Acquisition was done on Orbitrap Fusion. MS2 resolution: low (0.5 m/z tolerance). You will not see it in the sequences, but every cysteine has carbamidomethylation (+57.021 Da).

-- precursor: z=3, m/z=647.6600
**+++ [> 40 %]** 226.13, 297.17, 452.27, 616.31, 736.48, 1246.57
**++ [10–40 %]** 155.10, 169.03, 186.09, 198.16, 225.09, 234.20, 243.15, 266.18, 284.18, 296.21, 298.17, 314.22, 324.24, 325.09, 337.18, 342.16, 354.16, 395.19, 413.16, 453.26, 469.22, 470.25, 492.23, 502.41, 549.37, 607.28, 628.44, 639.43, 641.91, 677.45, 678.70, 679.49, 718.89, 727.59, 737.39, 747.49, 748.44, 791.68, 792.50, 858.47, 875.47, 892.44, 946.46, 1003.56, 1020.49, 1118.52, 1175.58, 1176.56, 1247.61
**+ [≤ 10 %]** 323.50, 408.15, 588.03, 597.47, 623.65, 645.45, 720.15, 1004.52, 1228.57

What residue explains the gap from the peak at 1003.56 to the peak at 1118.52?
Between the peaks lies a gap of 114.96, matching aspartate (D), for which the residue mass is 115.03.

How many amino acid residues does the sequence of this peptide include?
19 residues long.

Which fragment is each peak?
m/z 155.10: y1 +K[Label:13C(6)15N(2)]
m/z 284.18: y2 +E
m/z 413.16: y3 +E
m/z 549.37: y4 +K[Label:13C(6)15N(2)]
m/z 747.49: y6 +TP
m/z 875.47: y7 +Q
m/z 946.46: y8 +A
m/z 1003.56: y9 +G
m/z 502.41: y9^2+
m/z 1118.52: y10 +D
m/z 1175.58: y11 +G
m/z 1246.57: y12 +A
m/z 736.48: y14^2+ +PQ
m/z 186.09: b2 +QG
m/z 243.15: b3 +G
m/z 342.16: b4 +V
m/z 470.25: b5 +Q
m/z 266.18: y2-18
m/z 395.19: y3-18
m/z 858.47: y7-17
m/z 169.03: b2-17
m/z 225.09: b3-18
m/z 226.13: b3-17
m/z 325.09: b4-17
m/z 452.27: b5-18
m/z 639.43: b14-18^2+
m/z 314.22: a4
m/z 641.91: parent-18^3+
m/z 748.44: y6 isotope
m/z 1004.52: y9 isotope
m/z 1247.61: y12 isotope

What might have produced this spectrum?
QGGVQPQAGDGAQTPK[Label:13C(6)15N(2)]EEK[Label:13C(6)15N(2)]
Reliability: 0.99

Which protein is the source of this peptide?
E3 ubiquitin-protein ligase TRIM56 (TRIM56, Q9BRZ2), residues 405 to 423.

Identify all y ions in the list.
y1, y2, y3, y4, y6, y7, y8, y9, y10, y11, y12 and y14.

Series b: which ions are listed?
b2, b3, b4 and b5.